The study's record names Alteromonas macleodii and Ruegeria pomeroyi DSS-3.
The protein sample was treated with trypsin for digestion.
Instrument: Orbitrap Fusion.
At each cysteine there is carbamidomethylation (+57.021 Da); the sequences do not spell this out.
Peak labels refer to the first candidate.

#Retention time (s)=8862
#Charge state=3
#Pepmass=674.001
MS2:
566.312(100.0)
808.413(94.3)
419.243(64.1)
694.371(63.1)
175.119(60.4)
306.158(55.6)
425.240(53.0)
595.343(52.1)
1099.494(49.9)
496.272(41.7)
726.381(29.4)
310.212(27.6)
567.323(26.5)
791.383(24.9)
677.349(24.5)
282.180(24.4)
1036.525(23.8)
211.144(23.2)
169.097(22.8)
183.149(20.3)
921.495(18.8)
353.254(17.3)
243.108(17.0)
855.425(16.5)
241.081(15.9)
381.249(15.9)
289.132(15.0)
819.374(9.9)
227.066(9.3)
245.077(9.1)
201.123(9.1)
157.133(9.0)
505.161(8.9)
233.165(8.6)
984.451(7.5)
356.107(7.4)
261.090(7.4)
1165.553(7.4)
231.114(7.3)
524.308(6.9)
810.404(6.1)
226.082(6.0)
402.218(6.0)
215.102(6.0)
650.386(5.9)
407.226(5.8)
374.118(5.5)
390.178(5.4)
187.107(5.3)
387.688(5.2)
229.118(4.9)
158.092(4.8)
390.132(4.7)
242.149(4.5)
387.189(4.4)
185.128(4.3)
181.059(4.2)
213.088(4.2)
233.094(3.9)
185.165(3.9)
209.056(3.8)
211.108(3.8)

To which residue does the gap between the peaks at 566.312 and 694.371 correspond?
The separation is 128.059, consistent with glutamine (Q) at residue mass 128.059.

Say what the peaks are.
158.092 is y1-NH3; 169.097 is b2; 175.119 is y1; 183.149 is PL-CO internal; 187.107 is VD-CO internal; 201.123 is DL-CO internal; 211.144 is PL internal; 215.102 is VD internal; 227.066 is ED-H2O internal; 229.118 is DL internal; 231.114 is VM internal; 233.094 is ME-CO internal; 243.108 is NQ internal; 245.077 is ED internal; 261.090 is ME internal; 282.180 is b3; 289.132 is y2-NH3; 306.158 is y2; 310.212 is PLV internal; 353.254 is a4; 356.107 is EED-H2O internal; 374.118 is EED internal; 381.249 is b4; 390.132 is MEE internal; 390.178 is NQF internal; 402.218 is y3-NH3; 419.243 is y3; 425.240 is PLVD internal; 496.272 is b5; 505.161 is MEED internal; 524.308 is PLVDV internal; 566.312 is y4; 595.343 is b6; 677.349 is y5-NH3; 694.371 is y5; 726.381 is b7; 791.383 is y6-NH3; 808.413 is y6; 855.425 is b8; 921.495 is y7; 1036.525 is y8; 1099.494 is b10; 1165.553 is y9

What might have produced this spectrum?
APLVDVMEEDLNQFLMR - secure, 99%